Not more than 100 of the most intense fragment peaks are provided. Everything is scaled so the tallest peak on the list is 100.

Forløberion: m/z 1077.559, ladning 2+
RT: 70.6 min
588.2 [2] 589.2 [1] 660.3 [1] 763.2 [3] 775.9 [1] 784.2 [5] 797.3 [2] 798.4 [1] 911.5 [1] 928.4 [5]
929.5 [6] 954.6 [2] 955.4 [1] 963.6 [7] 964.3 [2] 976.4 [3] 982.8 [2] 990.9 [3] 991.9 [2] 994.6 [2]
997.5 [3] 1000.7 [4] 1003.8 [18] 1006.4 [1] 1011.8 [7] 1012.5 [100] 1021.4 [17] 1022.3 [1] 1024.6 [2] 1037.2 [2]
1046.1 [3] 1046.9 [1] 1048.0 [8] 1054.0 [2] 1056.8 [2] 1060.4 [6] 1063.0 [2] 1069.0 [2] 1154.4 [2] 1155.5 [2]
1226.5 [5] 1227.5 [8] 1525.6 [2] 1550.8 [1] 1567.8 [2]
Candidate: [TMT6plex]-SGQASPSRPESPRPPFDL
Est. probability: 90%
Calculated mass: 2153.1068 Da
Share of listed intensity explained: 53%
Bonds covered: 4 of 17
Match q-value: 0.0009
Neutral mass: 2153.103 Da
Order taken from the database: S1-R8, P9-E10, S11-R13, P14-D17
Interpreted peaks: b17++ at 1012.5, b17-NH3++ at 1003.8, b10 at 1226.5, y8 at 928.4, b8 at 1000.7, y5 at 588.2, y5 isotope at 589.2

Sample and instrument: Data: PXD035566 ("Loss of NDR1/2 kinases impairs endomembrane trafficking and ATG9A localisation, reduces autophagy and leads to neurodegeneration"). The sample was sourced from Mus musculus. The sample: strain: C57BL/6J background; material: hippocampus; time: postnatal day 20; extract: total proteome (phospho-enrichment flow-through), high-pH reversed-phase fraction; tmt mix: 5 control and 5 Ndr1/2 double knockout hippocampi; fraction: high-pH fraction 4. Digestion: trypsin. Recorded with CID fragmentation (instrument: Orbitrap Eclipse). Fragment m/z values are accurate only to about 0.5.